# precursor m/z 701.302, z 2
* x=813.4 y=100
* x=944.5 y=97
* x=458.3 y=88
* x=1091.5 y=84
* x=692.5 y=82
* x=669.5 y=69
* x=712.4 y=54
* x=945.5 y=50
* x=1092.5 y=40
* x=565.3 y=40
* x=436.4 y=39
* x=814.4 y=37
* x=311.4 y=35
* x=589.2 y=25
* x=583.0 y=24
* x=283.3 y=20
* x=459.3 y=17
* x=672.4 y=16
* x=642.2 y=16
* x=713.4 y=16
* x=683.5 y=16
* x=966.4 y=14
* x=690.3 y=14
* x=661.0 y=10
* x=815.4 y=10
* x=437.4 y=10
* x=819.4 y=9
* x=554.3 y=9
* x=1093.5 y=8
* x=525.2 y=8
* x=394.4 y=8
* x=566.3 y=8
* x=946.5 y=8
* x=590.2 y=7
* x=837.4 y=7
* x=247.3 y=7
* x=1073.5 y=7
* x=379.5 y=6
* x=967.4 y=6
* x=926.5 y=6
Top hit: M(ox)YFMTFEGGFR (confidence 99%)
PTMs: oxidation on M1
Calculated mass: 1400.5893 Da
Cleavages seen: 6 of 10
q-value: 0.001
Source protein: NAD(P)H-quinone oxidoreductase chain 5 (ndhF, Q55429)
Taxon: Synechocystis sp.
Precursor neutral mass: 1400.589 Da
Fragment matches:
436.4	y4
565.3	y5
712.4	y6
813.4	y7
944.5	y8
1091.5	y9
458.3	b3
589.2	b4
690.3	b5
837.4	b6
966.4	b7
926.5	y8-H2O
1073.5	y9-H2O
672.4	b5-H2O
819.4	b6-H2O
283.3	a2 or y5^2+
692.5	prec-H2O^2+
437.4	y4 iso1
459.3	b3 iso1
566.3	y5 iso1
590.2	b4 iso1
713.4	y6 iso1
814.4	y7 iso1
945.5	y8 iso1
967.4	b7 iso1
1092.5	y9 iso1

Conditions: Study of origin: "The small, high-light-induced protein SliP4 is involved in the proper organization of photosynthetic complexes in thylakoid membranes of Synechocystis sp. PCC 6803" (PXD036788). This one is from Synechocystis sp. PCC 6803. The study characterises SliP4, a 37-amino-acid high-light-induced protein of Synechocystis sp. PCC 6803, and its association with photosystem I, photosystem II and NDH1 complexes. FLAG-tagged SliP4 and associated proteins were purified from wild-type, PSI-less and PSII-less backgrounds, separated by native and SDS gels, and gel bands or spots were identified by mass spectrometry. Proteolysis was carried out with trypsin. Recorded on LTQ Orbitrap Velos. Expect fragment mass errors of up to 0.5 m/z.